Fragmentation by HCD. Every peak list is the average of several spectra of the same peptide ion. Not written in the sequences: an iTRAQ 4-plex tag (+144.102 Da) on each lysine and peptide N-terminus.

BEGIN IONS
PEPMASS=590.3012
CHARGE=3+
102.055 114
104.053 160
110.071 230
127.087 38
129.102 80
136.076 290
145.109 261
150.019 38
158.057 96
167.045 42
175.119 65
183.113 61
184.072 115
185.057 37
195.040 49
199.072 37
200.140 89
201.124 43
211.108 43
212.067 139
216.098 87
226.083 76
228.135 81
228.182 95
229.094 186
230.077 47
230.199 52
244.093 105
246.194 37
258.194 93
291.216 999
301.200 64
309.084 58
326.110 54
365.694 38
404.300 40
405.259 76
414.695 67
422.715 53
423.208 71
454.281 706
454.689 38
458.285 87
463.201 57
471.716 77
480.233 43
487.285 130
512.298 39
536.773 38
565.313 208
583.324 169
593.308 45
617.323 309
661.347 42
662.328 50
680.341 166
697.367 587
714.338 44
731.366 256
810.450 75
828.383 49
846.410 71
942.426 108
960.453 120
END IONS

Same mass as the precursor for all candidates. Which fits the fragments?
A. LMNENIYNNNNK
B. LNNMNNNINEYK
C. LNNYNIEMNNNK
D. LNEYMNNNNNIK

B - LNNMNNNINEYK.

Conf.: 0.99
Peak identities: 102.055 E immonium, 104.053 M immonium, 136.076 Y immonium, 145.109 intact tag, 200.140 int(NI-CO), 216.098 int(NE-CO), 226.083 int(NE-H2O), 228.135 int(NI), 229.094 int(NN), 230.199 a_1, 244.093 int(NE), 258.194 b_1, 291.216 y_1, 454.281 y_2, 458.285 a_3, 565.313 y_3-H2O, 583.324 y_3, 617.323 b_4, 680.341 y_4-NH3, 697.367 y_4, 714.338 b_5-NH3, 731.366 b_5, 810.450 y_5, 828.383 b_6-NH3, 942.426 b_7-NH3